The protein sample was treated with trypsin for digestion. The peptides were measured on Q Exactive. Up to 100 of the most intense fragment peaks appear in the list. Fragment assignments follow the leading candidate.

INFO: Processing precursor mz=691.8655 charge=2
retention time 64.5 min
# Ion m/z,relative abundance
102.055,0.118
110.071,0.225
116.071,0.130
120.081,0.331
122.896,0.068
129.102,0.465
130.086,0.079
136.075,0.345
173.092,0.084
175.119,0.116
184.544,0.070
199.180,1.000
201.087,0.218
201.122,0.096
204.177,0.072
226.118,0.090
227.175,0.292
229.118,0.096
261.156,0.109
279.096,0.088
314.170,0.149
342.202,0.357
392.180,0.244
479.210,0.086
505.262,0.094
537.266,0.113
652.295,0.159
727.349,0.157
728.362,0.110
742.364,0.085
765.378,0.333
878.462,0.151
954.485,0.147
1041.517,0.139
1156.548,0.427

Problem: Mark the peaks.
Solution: [(199.18, "a2"), (129.10, "y1-H2O"), (1156.55, "y9"), (342.20, "b3"), (136.08, "imm. Y"), (765.38, "y6"), (120.08, "imm. F"), (227.18, "b2"), (392.18, "int(IDY)"), (652.30, "y5"), (878.46, "y7"), (1041.52, "y8"), (102.06, "imm. E"), (537.27, "y4"), (261.16, "y2"), (229.12, "int(ID)"), (201.12, "int(ID-CO)"), (505.26, "b4"), (279.10, "int(DY)"), (130.09, "y1-NH3")]

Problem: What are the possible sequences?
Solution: {"IIDYILDEFNK": 0.99}

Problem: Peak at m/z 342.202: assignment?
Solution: The ion b3 accounts for m/z 342.202: the first 3 residues (IID), charge 1+.